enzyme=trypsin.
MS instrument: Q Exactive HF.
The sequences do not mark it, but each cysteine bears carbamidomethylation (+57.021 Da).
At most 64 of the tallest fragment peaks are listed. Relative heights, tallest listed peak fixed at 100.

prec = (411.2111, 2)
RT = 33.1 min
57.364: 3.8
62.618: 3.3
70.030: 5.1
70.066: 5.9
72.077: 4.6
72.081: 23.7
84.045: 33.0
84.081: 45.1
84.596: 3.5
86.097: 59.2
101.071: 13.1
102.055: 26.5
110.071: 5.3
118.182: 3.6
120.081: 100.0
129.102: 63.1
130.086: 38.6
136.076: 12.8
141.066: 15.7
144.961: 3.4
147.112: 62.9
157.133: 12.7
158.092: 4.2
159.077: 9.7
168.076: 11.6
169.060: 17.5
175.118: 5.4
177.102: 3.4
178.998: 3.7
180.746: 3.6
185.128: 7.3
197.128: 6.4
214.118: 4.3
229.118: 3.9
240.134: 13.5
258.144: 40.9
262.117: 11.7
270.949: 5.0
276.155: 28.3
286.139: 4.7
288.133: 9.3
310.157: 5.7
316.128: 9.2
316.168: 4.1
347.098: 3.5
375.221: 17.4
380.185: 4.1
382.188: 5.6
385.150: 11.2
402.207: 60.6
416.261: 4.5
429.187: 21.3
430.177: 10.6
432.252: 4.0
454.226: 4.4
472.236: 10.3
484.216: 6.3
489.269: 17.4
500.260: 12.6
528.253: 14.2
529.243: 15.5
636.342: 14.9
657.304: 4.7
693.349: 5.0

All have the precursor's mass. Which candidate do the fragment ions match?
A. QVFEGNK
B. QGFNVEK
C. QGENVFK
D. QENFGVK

B, QGFNVEK. Tally of matched b and y ions: 2 for A, 6 for B, 3 for C and 2 for D.

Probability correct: 0.99
Annotation:
* 72.081 = Imm-V
* 84.045 = Imm-E-H2O
* 84.081 = Imm-K-NH3
* 101.071 = a1
* 102.055 = Imm-E
* 120.081 = Imm-F
* 129.102 = y1-H2O
* 130.086 = y1-NH3
* 147.112 = y1
* 158.092 = a2
* 168.076 = b2-H2O
* 169.060 = b2-NH3
* 214.118 = internal NV
* 229.118 = internal VE
* 258.144 = y2-H2O
* 262.117 = internal FN
* 276.155 = y2
* 310.157 = y5-NH3 2+
* 316.128 = b3-NH3
* 375.221 = y3
* 402.207 = precursor-H2O 2+
* 429.187 = b4-H2O
* 430.177 = b4-NH3
* 472.236 = y4-NH3
* 489.269 = y4
* 528.253 = b5-H2O
* 529.243 = b5-NH3
* 636.342 = y5
* 657.304 = b6-H2O
* 693.349 = y6